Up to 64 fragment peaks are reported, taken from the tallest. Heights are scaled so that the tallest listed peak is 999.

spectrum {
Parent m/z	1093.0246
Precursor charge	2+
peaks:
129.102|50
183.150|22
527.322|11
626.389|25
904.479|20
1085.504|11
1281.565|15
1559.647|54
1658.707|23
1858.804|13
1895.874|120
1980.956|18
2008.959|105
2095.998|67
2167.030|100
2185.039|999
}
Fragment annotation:
1281.57	y11
1559.65	y13 +YD
1658.71	y14 +V
1858.80	y16 +AE
527.32	b5
626.39	b6 +V
904.48	b8 +YD
1895.87	b16
2008.96	b17 +L
2096.00	b18 +S
1980.96	a17
2185.04	precursor
Assignment: KVVAEVYDQERFDNSDLSA (90%)
Elemental formula: C94H145N25O35 | Mass error: +0.5 ppm | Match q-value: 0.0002 | From protein: Poly(U)-binding-splicing factor PUF60 (PUF60, Q9UHX1) | Species: Homo sapiens | Precursor neutral mass: 2184.035 Da

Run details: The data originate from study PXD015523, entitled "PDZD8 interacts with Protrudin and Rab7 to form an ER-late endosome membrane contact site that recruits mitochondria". Sample from Homo sapiens. Protease for the digest: trypsin. The instrument was Q Exactive Plus. These are deconvoluted peaks, so an ion of higher charge, the precursor included, can appear at its 1+ m/z.